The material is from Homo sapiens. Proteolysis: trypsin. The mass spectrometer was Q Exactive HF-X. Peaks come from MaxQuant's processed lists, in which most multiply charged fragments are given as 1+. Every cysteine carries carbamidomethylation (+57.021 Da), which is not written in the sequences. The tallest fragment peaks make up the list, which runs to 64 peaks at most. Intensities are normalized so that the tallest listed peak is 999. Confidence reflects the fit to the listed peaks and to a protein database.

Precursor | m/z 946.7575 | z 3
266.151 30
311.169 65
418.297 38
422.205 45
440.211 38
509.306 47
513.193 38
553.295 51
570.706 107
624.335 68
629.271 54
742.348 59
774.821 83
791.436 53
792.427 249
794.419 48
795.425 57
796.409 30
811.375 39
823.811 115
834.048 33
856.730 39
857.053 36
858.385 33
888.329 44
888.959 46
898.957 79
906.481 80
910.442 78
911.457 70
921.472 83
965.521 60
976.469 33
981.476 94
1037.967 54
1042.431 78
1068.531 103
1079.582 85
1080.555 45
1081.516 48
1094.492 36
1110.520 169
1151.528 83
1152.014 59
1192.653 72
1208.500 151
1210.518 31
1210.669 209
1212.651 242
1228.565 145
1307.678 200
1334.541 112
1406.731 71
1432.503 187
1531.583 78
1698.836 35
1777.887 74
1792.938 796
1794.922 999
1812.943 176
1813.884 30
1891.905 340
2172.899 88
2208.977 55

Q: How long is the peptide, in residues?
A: 24 residues.

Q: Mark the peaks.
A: 311.17 y2 +CK[+4.0251]; 440.21 y3 +E; 553.30 y4 +L; 795.43 y6 +EI; 965.52 y8 +GL; 1079.58 y9 +N; 1192.65 y10 +I; 1307.68 y11 +D; 1406.73 y12 +V; 1698.84 y14 +YE; 1813.88 y15 +D; 888.33 b8; 513.19 b9^2 +H; 570.71 b10^2 +D; 1432.50 b12 +YE; 1531.58 b13 +V; 823.81 b14^2 +D; 2172.90 b19; 422.21 y3-H2O; 1042.43 b10-H3PO4; 1334.54 b12-H3PO4; 774.82 b14-H3PO4^2; 1037.97 b19-H3PO4^2; 1094.49 b20-H3PO4^2

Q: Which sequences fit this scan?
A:
#1 GR[+6.0201]DS[+79.9663]GEEAHDYEVDINGLEILECK[+4.0251] (confidence 99%)

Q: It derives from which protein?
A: Protein bicaudal D homolog 1 (BICD1, Q96G01), residues 396 to 419.

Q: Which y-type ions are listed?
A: y2, y3, y4, y6, y8, y9, y10, y11, y12, y14 and y15.

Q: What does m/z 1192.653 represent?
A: The peak at m/z 1192.653 is assigned to y10, which represents the last 10 residues (INGLEILECK), charge 1+.